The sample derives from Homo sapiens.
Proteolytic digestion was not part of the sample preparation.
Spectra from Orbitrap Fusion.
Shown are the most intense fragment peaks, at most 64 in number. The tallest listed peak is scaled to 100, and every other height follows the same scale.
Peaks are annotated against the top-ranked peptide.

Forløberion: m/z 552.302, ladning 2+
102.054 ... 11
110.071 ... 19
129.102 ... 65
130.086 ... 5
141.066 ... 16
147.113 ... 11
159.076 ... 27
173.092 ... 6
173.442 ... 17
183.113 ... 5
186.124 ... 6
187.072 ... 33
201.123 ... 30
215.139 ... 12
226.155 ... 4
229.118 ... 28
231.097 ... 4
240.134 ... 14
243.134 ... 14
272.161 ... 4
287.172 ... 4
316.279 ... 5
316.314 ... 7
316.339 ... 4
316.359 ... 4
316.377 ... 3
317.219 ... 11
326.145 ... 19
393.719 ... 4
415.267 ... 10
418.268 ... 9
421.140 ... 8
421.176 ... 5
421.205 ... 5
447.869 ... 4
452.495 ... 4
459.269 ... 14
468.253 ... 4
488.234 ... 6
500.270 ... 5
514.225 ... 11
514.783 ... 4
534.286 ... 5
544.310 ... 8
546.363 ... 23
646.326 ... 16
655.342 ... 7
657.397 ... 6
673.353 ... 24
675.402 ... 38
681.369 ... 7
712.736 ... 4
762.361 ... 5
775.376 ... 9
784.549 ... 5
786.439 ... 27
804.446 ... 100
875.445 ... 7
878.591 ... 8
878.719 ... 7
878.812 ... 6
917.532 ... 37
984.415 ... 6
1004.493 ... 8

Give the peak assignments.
{"y3": 317.219, "y4": 418.268, "y5": 546.363, "y6": 675.402, "y7": 804.446, "y8": 917.532, "y8^2+": 459.269, "b2": 187.072, "y6-H2O": 657.397, "y7-H2O": 786.439, "y7-H2O^2+": 393.719, "y9-H2O^2+": 514.783, "a2": 159.076, "a3": 272.161, "int KTG": 287.172, "int KTGK": 415.267, "int EEKT": 488.234, "int IEEK": 500.270, "imm. E": 102.054}

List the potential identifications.
GEIEEKTGKL, confident, 99%

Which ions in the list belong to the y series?
y3, y4, y5, y6, y7 and y8.

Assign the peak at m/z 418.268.
The signal at m/z 418.268 is annotated y4: the last 4 residues (TGKL), charge 1+.

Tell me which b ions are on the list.
b2.

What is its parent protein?
Inositol hexakisphosphate and diphosphoinositol-pentakisphosphate kinase 1 (PPIP5K1, Q6PFW1), residues 461 to 470.